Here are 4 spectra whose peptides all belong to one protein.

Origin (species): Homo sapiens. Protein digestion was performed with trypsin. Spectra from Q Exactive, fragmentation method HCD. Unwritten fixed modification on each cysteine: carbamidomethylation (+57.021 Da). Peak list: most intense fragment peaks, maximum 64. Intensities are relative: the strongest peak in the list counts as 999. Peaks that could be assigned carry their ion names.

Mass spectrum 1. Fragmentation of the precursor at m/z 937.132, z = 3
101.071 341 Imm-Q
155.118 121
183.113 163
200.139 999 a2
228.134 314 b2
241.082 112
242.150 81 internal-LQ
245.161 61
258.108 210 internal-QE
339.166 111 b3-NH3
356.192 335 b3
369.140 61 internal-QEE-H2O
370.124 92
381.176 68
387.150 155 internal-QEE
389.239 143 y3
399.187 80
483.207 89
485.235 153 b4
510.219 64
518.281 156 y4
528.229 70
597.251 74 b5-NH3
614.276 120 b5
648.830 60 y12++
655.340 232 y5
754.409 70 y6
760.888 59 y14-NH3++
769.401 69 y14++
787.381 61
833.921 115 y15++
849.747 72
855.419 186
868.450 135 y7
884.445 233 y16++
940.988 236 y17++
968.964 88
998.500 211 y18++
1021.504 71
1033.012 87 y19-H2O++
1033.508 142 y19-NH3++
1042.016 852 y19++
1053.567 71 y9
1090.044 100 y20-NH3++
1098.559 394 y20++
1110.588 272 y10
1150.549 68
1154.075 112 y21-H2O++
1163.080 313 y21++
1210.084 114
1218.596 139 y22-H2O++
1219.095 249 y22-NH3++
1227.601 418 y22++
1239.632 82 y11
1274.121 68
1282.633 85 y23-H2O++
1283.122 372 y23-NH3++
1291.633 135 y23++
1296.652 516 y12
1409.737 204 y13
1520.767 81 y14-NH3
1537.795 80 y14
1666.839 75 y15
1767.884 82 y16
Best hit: NLQEEISDLTEQLGEGGKNVHELEK (99%)

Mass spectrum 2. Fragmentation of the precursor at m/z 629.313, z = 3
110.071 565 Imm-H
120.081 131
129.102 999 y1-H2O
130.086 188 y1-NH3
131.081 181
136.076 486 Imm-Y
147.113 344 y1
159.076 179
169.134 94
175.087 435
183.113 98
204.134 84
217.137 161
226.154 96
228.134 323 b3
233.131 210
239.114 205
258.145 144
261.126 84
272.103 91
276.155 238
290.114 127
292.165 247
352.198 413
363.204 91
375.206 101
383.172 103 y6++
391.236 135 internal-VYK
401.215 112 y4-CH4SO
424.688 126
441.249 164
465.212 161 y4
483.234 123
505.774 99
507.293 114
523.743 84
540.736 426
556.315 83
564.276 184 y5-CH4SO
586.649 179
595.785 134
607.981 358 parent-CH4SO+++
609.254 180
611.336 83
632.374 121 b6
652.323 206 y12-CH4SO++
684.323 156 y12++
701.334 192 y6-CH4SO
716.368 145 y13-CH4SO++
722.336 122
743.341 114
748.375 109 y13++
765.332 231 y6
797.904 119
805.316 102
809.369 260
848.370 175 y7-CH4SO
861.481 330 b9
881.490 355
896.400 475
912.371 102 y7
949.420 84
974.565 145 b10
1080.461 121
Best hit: AGVYKLTGAIM(ox)HYGNM(ox)K (99%)

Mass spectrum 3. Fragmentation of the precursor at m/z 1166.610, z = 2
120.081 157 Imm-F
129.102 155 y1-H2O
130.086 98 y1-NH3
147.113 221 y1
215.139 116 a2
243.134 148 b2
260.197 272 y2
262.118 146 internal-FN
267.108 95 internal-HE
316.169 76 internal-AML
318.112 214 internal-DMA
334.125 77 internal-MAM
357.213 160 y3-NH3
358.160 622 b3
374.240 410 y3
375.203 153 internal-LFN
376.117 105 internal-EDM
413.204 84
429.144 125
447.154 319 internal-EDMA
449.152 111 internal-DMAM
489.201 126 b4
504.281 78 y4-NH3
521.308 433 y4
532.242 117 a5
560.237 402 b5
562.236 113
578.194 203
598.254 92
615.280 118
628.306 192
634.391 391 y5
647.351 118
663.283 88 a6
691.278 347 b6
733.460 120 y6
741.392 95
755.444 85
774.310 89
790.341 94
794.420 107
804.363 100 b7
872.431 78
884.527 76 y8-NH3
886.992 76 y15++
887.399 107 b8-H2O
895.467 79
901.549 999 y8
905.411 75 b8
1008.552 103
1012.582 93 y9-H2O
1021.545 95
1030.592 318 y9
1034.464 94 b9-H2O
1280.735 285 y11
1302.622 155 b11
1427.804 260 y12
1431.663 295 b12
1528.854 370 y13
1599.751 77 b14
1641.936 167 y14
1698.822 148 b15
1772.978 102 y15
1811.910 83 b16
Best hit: IEDMAMLTFLHEPAVLFNLK (99%)

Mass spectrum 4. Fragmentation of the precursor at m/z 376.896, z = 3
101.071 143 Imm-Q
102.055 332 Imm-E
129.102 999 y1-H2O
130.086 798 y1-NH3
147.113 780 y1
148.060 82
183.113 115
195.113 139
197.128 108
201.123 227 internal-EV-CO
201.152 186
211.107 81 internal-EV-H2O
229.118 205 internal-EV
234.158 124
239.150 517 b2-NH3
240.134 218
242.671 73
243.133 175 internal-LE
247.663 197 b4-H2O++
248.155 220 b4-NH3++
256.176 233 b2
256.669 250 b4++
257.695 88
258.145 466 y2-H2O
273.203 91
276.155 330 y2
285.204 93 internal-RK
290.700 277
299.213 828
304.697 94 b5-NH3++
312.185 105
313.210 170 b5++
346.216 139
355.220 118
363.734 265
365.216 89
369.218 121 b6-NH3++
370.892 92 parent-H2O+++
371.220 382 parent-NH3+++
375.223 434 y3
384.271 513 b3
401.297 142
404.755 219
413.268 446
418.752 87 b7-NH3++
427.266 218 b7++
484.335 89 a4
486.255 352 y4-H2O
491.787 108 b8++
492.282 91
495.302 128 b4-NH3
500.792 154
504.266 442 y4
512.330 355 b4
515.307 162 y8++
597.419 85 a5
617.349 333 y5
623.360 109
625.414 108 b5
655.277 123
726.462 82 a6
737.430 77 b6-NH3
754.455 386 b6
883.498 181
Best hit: VRKQLEVEK (99%)

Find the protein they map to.
Myosin-6 (MYH6, P13533).